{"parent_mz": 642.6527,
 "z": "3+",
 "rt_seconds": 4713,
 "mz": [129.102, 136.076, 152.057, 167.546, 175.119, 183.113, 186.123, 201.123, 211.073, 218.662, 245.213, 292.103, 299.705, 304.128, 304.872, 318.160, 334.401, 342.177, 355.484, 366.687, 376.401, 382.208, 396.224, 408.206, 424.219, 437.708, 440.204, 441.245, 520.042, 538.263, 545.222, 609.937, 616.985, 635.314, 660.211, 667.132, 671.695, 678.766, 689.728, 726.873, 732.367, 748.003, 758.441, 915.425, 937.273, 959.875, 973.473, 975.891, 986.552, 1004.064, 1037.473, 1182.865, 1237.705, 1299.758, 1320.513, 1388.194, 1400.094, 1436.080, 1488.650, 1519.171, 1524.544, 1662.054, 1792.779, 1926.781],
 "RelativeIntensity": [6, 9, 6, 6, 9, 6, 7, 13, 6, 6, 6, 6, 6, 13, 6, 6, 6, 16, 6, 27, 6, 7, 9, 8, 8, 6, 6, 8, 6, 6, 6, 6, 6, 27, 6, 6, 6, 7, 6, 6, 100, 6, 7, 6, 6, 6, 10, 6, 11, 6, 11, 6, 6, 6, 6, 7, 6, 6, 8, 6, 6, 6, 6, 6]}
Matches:
1. AGVNVSVVYGTM[+15.9949]PPEAYR 0.90
Elemental formula: C85H132N22O27S | Mass error: +0.5 ppm | Explained intensity: 44% | Cleavages seen: 8 of 17 | Residues the ladder does not order: A1-N4, S6-Y9, G10-T11, E15-Y17
Ions assigned: 732.367 is y6; 635.314 is y5; 366.687 is y6^2; 342.177 is b4; 1037.473 is y9; 973.473 is y9-64; 136.076 is imm Y; 175.119 is y1; 441.245 is b5; 424.219 is b5-17; 408.206 is y7-64^2; 538.263 is y4; 318.160 is y5^2; 440.204 is y7^2

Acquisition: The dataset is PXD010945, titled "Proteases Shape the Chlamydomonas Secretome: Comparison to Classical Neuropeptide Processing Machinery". This sample is of Chlamydomonas reinhardtii origin. The sample: material: soluble secretome of mating gametes; extract: SDS-PAGE gel slice, tryptic digest. The proteins were cleaved with trypsin. The instrument used was Orbitrap Fusion.